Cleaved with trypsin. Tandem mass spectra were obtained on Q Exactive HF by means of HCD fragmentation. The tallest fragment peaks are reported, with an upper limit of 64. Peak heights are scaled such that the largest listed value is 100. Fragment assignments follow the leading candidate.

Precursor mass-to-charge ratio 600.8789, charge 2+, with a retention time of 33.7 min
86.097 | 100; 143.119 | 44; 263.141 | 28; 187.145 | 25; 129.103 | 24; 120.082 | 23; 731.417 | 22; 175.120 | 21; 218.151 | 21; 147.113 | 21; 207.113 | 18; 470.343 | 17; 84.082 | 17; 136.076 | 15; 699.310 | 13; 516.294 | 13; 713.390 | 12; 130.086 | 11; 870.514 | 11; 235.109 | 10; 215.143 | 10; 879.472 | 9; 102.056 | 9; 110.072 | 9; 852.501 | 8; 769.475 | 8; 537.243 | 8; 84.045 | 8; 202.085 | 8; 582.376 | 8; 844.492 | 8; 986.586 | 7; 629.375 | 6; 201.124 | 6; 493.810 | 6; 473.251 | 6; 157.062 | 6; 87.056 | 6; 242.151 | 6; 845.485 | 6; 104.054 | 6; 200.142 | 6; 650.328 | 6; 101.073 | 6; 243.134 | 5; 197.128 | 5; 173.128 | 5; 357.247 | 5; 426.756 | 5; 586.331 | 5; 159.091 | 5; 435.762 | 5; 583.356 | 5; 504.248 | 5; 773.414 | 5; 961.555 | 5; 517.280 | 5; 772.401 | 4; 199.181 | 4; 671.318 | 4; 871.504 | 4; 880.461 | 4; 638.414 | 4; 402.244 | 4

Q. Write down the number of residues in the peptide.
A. A total of 11 residues.

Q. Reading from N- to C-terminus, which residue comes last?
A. Lysine, symbol K.

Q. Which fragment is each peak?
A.
* 147.113 = y1
* 218.151 = y2
* 731.417 = y7
* 844.492 = y8
* 493.810 = y9 2+
* 357.247 = b3
* 470.343 = b4
* 769.475 = b7
* 870.514 = b8
* 435.762 = b8 2+
* 129.103 = y1-H2O
* 130.086 = y1-NH3
* 200.142 = y2-H2O
* 201.124 = y2-NH3
* 197.128 = b2-H2O
* 852.501 = b8-H2O
* 426.756 = b8-H2O 2+
* 187.145 = a2
* 84.082 = imm(K-NH3)
* 86.097 = imm(L/I)
* 104.054 = imm(M)

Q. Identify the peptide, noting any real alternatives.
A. TLK(me)IPAMTIAK
P(correct): 0.90